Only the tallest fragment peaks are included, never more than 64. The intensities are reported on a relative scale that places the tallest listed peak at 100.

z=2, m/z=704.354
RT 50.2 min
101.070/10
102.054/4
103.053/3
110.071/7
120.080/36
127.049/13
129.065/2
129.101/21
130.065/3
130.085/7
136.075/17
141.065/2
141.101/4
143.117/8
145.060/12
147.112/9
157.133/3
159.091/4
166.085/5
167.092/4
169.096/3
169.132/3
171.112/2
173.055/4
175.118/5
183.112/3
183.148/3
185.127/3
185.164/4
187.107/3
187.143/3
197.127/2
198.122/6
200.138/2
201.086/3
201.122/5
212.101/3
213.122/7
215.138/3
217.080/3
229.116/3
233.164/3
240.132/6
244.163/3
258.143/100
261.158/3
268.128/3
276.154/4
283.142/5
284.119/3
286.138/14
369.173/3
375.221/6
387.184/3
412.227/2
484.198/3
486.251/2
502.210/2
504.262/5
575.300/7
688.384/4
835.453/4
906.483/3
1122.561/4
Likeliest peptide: [Carbamidomethyl]-DLTDAFLAEVEK
Conf.: highly likely, 85%
Also possible: another sequence or form, less likely, 15%
Backbone bonds with an ion: 11 of 11
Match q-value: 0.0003
Stretches of unproven order: none
Fragment ions:
a2	258.143
imm F	120.080
y1-H2O	129.101
b2	286.138
a1	145.060
y1	147.112
y1-NH3	130.085
y5	575.300
y3	375.221
y4	504.262
internal-EV-CO	201.122
y6	688.384
b1	173.055
imm E	102.054
y10	1122.561
y7	835.453
y2	276.154
internal-TD	217.080
internal-AE	201.086
b3-H2O	369.173
internal-EV	229.116
internal-LA	185.127
y8	906.483
b4-H2O	484.198
internal-LT	215.138
internal-FL-CO	233.164
internal-LA-CO	157.133
internal-LT-CO	187.143
internal-FL	261.158
b2-H2O	268.128
b3	387.184
b4	502.210
internal-LT-H2O	197.127
y4-H2O	486.251

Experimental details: Sample conditions: genotype: wild type. Proteins were subjected to digestion with trypsin. Ion dissociation was performed by HCD.